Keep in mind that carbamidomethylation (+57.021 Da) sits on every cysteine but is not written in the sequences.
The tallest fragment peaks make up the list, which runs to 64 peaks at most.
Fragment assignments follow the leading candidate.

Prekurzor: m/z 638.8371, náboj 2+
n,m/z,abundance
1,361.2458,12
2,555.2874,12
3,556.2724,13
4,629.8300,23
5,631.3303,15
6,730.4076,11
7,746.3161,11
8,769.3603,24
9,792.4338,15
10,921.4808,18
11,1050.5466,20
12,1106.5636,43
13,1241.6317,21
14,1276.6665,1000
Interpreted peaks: 361.25 = y2, 629.83 = parent-H2O 2+, 769.36 = b7, 792.43 = y5, 921.48 = y6, 1106.56 = y8, 1276.67 = parent
Proposed sequence: GIGQEHFFK[hydroxyisobutyryl]K - 0.35
Observed mass: 1275.660 Da

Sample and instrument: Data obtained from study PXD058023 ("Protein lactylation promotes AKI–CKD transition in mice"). organism=Mus musculus. Sample details: material: kidney. enzyme=trypsin. Recorded on timsTOF Pro. Fragments with a clear isotope pattern were recalculated as singly charged ions.